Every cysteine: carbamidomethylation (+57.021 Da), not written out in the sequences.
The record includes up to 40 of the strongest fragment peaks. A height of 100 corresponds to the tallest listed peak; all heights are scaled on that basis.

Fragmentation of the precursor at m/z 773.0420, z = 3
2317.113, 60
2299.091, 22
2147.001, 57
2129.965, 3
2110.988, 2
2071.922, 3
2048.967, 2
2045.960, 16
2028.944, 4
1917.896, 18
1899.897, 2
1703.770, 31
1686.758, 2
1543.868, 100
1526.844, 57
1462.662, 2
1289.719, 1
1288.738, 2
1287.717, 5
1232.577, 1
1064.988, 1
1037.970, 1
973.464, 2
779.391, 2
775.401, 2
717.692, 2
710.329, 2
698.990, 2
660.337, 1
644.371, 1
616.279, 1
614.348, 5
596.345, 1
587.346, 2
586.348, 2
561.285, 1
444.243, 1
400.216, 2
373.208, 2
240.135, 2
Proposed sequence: AVTQK(hib)GNAMVEEGHFAAEDVK
Certainty: 0.40
Also possible: none
Neutral mass: 2316.104 Da
Fragment assignments: b4 (400.216), internal-TQK(hib) (444.243), y5 (561.285), b5-H2O (596.345), b5 (614.348), y11^2+ (616.279), y7 (779.391), y9 (973.464), y19-H2O^2+ (1064.988), y16-NH3 (1686.758), y16 (1703.770), y17-H2O (1899.897), y17 (1917.896), y18-NH3 (2028.944), y18 (2045.960), b19 (2071.922), y19-NH3 (2129.965), y19 (2147.001), precursor (2317.113)

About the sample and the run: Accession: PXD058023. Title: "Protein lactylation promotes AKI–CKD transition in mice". The sample originates from Mus musculus. Sample details: material: kidney. Proteins were subjected to digestion with trypsin. The instrument used was timsTOF Pro. Processing: isotope clusters collapsed and converted to charge 1; other peaks left as measured.